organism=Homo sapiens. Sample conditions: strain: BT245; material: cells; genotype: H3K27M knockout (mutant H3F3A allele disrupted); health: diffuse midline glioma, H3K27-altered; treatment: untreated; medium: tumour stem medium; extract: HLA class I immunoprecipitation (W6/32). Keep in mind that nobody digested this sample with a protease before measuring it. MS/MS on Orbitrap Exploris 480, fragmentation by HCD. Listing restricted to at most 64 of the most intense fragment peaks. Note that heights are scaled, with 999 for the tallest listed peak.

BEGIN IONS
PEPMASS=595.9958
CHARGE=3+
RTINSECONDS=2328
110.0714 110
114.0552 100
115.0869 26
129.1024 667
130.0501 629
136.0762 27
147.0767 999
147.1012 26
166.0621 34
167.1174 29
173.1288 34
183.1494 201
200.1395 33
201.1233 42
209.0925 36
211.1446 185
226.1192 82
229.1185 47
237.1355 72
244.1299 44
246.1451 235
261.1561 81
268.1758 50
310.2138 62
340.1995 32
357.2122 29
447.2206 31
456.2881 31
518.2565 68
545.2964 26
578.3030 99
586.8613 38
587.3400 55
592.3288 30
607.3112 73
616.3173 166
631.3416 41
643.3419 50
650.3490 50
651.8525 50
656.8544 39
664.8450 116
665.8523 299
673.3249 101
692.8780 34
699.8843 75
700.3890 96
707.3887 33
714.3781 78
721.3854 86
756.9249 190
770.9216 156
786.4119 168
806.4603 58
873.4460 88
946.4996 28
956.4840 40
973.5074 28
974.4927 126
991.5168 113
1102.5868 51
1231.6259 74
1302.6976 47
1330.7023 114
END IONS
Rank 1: ASQRTEISTKEVPIVQ
Reliability: firm, 99%
Elemental formula: C76H132N22O27; Mass error: +1.3 ppm; Intensity explained: 59%; Taxon: Homo sapiens; Observed mass: 1784.966 Da
Ions assigned: 130.0501 (y1-NH3+); 147.0767 (y1+); 173.1288 (int(IS-CO)); 183.1494 (int(PI-CO)); 201.1233 (int(IS)); 211.1446 (int(PI)); 229.1185 (y2-NH3+); 246.1451 (y2+); 310.2138 (int(VPI)); 357.2122 (int(KEV)); 607.3112 (b11-H2O++); 616.3173 (b11++); 665.8523 (b12++); 673.3249 (b6+); 714.3781 (b13++); 770.9216 (b14++); 786.4119 (b7+); 873.4460 (b8+); 946.4996 (a9+); 956.4840 (b9-H2O+); 974.4927 (b9+); 1102.5868 (b10+); 1231.6259 (b11+); 1302.6976 (a12+); 1330.7023 (b12+)